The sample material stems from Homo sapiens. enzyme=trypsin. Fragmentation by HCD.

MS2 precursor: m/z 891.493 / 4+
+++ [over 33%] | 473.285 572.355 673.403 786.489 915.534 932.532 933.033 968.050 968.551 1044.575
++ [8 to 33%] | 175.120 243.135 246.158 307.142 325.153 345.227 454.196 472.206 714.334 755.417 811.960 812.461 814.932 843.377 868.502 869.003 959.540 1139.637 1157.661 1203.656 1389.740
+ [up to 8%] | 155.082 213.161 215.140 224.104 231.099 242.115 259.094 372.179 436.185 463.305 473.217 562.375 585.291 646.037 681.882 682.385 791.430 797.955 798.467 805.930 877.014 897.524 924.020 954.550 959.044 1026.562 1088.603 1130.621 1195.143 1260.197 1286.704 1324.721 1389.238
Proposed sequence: VLLHVKRGDESQFLLQAPGSTELEELTVQVAR
Posterior probability: 0.99
PTMs: none
Share of listed intensity explained: 90%
Bond coverage: 21 of 31
Protein match: Cilia- and flagella-associated protein 298 (CFAP298, P57076)
Neutral mass: 3561.943 Da
Fragment assignments: 155.08 [internal PG], 175.12 [y1], 213.16 [b2], 215.14 [internal LT], 224.10 [internal PGS-H2O], 231.10 [internal TE], 242.12 [internal PGS], 243.14 [internal EL], 246.16 [y2], 259.09 [internal EE], 345.23 [y3], 372.18 [internal ELE], 463.31 [b4], 472.21 [internal PGSTE], 473.29 [y4], 562.38 [b5], 572.36 [y5], 585.29 [internal PGSTEL], 673.40 [y6], 681.88 [b12++], 682.39 [b12++ iso1], 755.42 [b13++], 786.49 [y7], 805.93 [y15-H2O++], 811.96 [b14++], 812.46 [b14++ iso1], 814.93 [y15++], 868.50 [b15++], 869.00 [b15++ iso1], 897.52 [y8-H2O], 915.53 [y8], 924.02 [b16-NH3++], 932.53 [b16++], 933.03 [b16++ iso1], 959.04 [b17-H2O++], 959.54 [b17-NH3++], 968.05 [b17++], 968.55 [b17++ iso1], 1026.56 [y9-H2O], 1044.58 [y9], 1088.60 [b20++], 1157.66 [y10], 1195.14 [b22-NH3++], 1203.66 [b22++], 1260.20 [b23++], 1286.70 [y11], 1324.72 [b24++], 1389.24 [b25++], 1389.74 [b25++ iso1]